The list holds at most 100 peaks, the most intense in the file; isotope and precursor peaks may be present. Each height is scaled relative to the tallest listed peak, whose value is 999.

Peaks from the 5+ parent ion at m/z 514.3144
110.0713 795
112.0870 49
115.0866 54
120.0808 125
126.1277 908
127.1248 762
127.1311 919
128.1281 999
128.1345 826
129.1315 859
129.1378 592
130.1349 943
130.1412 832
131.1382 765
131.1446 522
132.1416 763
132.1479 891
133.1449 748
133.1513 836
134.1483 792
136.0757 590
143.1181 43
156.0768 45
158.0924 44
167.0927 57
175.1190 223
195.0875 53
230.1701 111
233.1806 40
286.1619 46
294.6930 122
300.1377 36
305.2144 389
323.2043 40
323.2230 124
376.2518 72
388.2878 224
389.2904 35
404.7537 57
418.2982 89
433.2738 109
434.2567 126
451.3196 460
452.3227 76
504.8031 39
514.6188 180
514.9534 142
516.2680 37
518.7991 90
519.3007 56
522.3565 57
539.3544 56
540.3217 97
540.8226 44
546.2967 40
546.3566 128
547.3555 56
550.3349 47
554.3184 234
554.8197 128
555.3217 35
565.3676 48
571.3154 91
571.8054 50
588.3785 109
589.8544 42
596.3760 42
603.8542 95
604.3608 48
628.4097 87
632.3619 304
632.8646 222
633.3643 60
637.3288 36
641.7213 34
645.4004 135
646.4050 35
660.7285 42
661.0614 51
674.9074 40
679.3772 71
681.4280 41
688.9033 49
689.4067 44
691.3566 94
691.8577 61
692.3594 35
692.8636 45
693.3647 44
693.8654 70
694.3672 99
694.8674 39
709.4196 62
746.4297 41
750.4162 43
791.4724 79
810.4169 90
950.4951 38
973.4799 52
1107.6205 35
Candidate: [+304.2071]-ALRYPMAVGLNK[+304.2071]GHK[+304.2071]
Chance of being right: 0.99
Precursor error: +0.2 ppm | Matched intensity: 84% | Backbone bonds with an ion: 12 of 14 | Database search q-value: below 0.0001 | Organism: Homo sapiens
Marked peaks: 110.07: imm(H), 112.09: imm(R-NH3), 126.13: reporter, 127.12: reporter, 127.13: reporter, 128.13: reporter, 128.13: reporter, 129.13: reporter, 129.14: reporter, 130.13: reporter, 130.14: reporter, 131.14: reporter, 131.14: reporter, 132.14: reporter, 132.15: reporter, 133.14: reporter, 133.15: reporter, 134.15: reporter, 136.08: imm(Y), 167.09: internal-GH-CO, 195.09: internal-GH, 294.69: y2^2, 300.14: internal-PMA, 305.21: cleaved tag, 323.20: y3^2, 323.22: b3^2, 376.25: b1, 404.75: b4^2, 451.32: y1, 452.32: y1 isotope, 518.80: b6^2, 519.30: b6^2 isotope, 539.35: y4^2, 547.36: internal-NK[+304.2071], 554.32: b7^2, 554.82: b7^2 isotope, 555.32: b7^2 2nd isotope, 588.38: y2, 596.38: y5^2, 603.85: b8^2, 604.36: b8^2 isotope, 628.41: b3-NH3, 632.36: b9^2, 632.86: b9^2 isotope, 633.36: b9^2 2nd isotope, 641.72: b12^3, 645.40: y3, 646.41: y3 isotope, 660.73: b13^3, 661.06: b13^3 isotope, 681.43: y7^2, 688.90: b10^2, 689.41: b10^2 isotope, 791.47: b4-NH3, 1107.62: b7

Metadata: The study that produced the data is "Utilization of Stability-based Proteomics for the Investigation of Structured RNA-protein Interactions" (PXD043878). Sample origin: Homo sapiens. Recorded for this sample: strain: LNCaP; material: nuclear lysate. Digestion protease: trypsin. Instrument used: Orbitrap Exploris 480. Fragmentation used: HCD.